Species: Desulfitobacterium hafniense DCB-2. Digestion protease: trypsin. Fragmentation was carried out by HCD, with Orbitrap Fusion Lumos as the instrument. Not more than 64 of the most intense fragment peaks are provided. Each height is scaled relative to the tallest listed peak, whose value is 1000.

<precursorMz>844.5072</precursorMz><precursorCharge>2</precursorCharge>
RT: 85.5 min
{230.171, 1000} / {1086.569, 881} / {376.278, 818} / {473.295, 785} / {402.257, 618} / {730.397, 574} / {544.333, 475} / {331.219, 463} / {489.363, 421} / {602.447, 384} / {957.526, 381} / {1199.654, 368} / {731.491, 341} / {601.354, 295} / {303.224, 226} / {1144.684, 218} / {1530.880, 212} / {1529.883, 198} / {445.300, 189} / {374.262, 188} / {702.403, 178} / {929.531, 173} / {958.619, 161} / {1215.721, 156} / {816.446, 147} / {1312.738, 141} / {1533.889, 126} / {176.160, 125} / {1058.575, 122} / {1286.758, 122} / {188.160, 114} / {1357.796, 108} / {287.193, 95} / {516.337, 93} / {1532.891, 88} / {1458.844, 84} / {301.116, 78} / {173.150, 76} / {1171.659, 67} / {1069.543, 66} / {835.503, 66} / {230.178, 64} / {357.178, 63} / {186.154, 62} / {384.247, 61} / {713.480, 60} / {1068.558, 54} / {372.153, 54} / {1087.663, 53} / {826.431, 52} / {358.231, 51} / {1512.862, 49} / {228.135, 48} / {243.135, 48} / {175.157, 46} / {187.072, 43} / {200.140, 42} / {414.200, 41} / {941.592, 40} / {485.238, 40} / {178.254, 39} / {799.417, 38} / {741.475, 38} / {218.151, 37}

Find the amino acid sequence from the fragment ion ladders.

The precursor is at m/z 844.5072, its charge is 2+, and its neutral mass is 1687.000 Da.

y series, C-terminal residue first, counted from water plus a proton (19.018):
y1 376.278: +357.260 = K(+229.16)
y2 489.363: +113.085 = L/I
y3 602.447: +113.084 = L/I
y4 731.491: +129.044 = E
y6 958.619: +227.128 = perhaps A + R, or L/I + N, or Q + V (order unknown)
y7 1087.663: +129.044 = E
y8 1144.684: +57.021 = G
y9 1215.721: +71.037 = A
y10 1286.758: +71.037 = A
y11 1357.796: +71.038 = A
Between the last y ion and the whole peptide (MH+): 330.21 = T with the terminal +229.16

In the b series, reading runs from the N-terminus and begins at a proton (1.007):
b1 331.219: +330.212 = T with the terminal +229.16
b2 402.257: +71.038 = A
b3 473.295: +71.038 = A
b4 544.333: +71.038 = A
b5 601.354: +57.021 = G
b6 730.397: +129.043 = E
b8 957.526: +227.129 = perhaps A + R, or L/I + N, or Q + V (order unknown)
b9 1086.569: +129.043 = E
b10 1199.654: +113.085 = L/I
b11 1312.738: +113.084 = L/I
From the last b ion to the whole peptide (MH+, less water): 357.26 = K(+229.16)

Reading, N- to C-terminus: [TMT6plex]-TAAAGE(227.129 Da)ELLK[TMT6plex] (unresolved stretches are given as masses). Leu and Ile weigh the same, so both are written L.

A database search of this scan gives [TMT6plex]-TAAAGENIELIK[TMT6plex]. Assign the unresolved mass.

NI accounts for the 227.129 gap (calc. 227.127).
The peptide's calculated mass is 1686.992 Da.

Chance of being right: 0.99
Fragment matches: GE internal = 187.072, NI-28 internal = 200.140, NI internal = 228.135, tag ion = 230.171, IE internal = 243.135, GEN internal = 301.116, a1 = 303.224, b1 = 331.219, ENI internal = 357.178, AGEN internal = 372.153, a2 = 374.262, y1 = 376.278, b2-18 = 384.247, b2 = 402.257, GENI internal = 414.200, a3 = 445.300, b3 = 473.295, y2 = 489.363, a4 = 516.337, b4 = 544.333, b5 = 601.354, y3 = 602.447, a6 = 702.403, y4-18 = 713.480, b6 = 730.397, y4 = 731.491, b7-18 = 826.431, precursor-18^2 = 835.503, a8 = 929.531, y6-17 = 941.592, b8 = 957.526, y6 = 958.619, a9 = 1058.575, b9-18 = 1068.558, b9-17 = 1069.543, b9 = 1086.569, y7 = 1087.663, y8 = 1144.684, a10 = 1171.659, b10 = 1199.654, y9 = 1215.721, y10 = 1286.758, b11 = 1312.738, y11 = 1357.796